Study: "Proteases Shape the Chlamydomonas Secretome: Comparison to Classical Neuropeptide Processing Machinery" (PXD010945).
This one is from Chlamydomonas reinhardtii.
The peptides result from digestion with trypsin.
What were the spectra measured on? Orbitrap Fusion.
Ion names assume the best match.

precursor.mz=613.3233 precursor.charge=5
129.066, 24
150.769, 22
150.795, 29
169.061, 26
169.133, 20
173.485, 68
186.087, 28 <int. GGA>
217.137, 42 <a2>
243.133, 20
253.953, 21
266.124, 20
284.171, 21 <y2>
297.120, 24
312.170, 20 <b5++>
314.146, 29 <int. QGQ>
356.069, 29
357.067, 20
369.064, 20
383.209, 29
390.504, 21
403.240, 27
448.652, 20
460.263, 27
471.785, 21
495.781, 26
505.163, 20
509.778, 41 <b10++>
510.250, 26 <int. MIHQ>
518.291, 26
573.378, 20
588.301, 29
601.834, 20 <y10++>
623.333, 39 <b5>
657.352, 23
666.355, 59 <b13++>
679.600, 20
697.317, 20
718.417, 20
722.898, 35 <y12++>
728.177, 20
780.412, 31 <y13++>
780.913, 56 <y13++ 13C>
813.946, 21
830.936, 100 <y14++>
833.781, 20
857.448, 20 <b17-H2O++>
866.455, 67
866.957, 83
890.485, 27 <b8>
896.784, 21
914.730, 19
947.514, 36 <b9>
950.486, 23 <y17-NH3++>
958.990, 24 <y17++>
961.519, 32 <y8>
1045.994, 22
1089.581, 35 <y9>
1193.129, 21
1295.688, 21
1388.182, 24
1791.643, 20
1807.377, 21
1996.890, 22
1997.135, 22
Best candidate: IMIHQPLGGAQGQATDIEIQANEILHHK
Confidence: very high
Chemical formula: C133H216N40O41S; Calculated mass: 3061.5767 Da; Mass error: +1.1 ppm; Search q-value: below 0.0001; From protein: ATP-dependent Clp protease proteolytic subunit (CHLRE_12g486100v5, A8IL21); Protein positions: 171-198; Protein's organism: Chlamydomonas reinhardtii; Order not shown by the fragments: I1-Q5, P6-G8, G12-Q13, I17-E18, A21-H26, H27-K28